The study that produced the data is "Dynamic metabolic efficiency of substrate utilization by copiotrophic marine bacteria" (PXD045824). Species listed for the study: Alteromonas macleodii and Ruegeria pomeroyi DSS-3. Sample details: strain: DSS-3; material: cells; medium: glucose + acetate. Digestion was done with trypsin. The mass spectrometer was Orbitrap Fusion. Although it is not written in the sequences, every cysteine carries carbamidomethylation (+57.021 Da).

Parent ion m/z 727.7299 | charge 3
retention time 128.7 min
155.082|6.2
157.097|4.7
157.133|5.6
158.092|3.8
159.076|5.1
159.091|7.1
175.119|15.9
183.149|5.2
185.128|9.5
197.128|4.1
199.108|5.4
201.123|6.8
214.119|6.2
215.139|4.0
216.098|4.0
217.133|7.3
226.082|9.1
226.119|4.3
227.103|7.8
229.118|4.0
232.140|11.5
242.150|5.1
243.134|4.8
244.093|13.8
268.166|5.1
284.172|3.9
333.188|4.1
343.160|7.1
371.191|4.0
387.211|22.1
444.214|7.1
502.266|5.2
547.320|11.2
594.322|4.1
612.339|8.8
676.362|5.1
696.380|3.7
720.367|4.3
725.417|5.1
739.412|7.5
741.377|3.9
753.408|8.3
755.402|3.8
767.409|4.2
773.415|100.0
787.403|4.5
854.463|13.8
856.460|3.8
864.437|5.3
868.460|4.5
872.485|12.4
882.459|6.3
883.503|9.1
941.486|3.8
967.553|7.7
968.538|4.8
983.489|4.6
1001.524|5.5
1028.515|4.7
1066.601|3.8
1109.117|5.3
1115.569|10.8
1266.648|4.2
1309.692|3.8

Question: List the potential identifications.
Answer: LALGEGAIEIVNEVPETLSAR (prob. 0.99)

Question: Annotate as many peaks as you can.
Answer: a2 = 157.133, y1-NH3 = 158.092, internal SA = 159.076, y1 = 175.119, b2 = 185.128, internal VP = 197.128, internal PE-CO = 199.108, internal LS = 201.123, internal VN = 214.119, internal TL = 215.139, internal NE-CO = 216.098, internal NE-H2O = 226.082, internal PE = 227.103, internal EV = 229.118, internal ALG = 242.150, internal IE = 243.134, internal NE = 244.093, y3 = 333.188, internal VNE = 343.160, internal ALGE = 371.191, y7^2 = 387.211, y5 = 547.320, b7-H2O = 594.322, b7 = 612.339, y6 = 676.362, y13-NH3^2 = 720.367, b8 = 725.417, y7-H2O = 755.402, y7 = 773.415, b9 = 854.463, y8 = 872.485, b10 = 967.553, y9 = 1001.524, y10 = 1115.569, b13 = 1309.692

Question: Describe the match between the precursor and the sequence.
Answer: -0.5 ppm, based on a calculated m/z of 727.7302.

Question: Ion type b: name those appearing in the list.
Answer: b2, b7, b8, b9, b10 and b13.

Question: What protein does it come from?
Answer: histidine kinase (SPO0541, Q5LW02, Ruegeria pomeroyi), residues 327 to 347.